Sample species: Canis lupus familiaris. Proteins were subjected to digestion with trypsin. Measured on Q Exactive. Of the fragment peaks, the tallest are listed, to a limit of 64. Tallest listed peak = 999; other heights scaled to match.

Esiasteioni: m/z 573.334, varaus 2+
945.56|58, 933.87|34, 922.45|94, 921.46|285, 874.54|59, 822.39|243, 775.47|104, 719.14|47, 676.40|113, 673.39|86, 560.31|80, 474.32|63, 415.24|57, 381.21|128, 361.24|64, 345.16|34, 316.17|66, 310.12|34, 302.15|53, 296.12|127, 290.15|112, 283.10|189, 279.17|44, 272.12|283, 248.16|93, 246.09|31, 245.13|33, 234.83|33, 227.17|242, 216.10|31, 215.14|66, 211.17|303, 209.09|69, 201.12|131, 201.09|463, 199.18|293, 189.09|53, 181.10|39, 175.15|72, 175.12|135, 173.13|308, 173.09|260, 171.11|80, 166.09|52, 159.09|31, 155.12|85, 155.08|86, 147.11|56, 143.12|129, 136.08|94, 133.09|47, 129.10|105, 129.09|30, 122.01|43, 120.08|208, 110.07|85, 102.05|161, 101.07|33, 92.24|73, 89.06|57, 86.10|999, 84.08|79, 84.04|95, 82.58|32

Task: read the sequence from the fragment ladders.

Precursor (2+) at m/z 573.334: neutral mass 1144.653 Da.

y ladder, read from the C-terminal end, beginning with water plus a proton (19.018):
y1 147.11: +128.09 = K
y2 248.16: +101.05 = T
y3 361.24: +113.08 = L/I
y4 474.32: +113.08 = L/I
y6 676.40: +202.08 = maybe A + M, or C + V, or T + T; order not shown
y7 775.47: +99.07 = V
y8 874.54: +99.07 = V
y9 945.56: +71.02 = A
Last y ion to whole peptide (MH+): 200.10 = maybe L/I + S, or T + V; order not shown

From a start of one proton (1.007), the b ions read from the N-terminal end:
b2 201.09: +200.08 = maybe A + E; order not shown
b3 272.12: +71.03 = A

Combined: [200.08 Da]AVV[202.08 Da]LLTK. These steps give only the mass of each gap. I and L are not distinguished.

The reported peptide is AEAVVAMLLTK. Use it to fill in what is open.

- AE: calculated 200.080, observed 200.08
- AM: calculated 202.078, observed 202.08
The whole peptide comes to 1144.653 Da, against 1144.653 measured.

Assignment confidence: 99%
Assigned peaks: 84.04 is Imm-E-H2O; 84.08 is Imm-K-NH3; 86.10 is Imm-L/I; 102.05 is Imm-E; 129.10 is y_1-H2O; 147.11 is y_1; 173.09 is a_2; 201.09 is b_2; 248.16 is y_2; 272.12 is b_3; 302.15 is internal-VAM; 316.17 is internal-AML; 361.24 is y_3; 415.24 is internal-VAML; 474.32 is y_4; 676.40 is y_6; 775.47 is y_7; 874.54 is y_8; 945.56 is y_9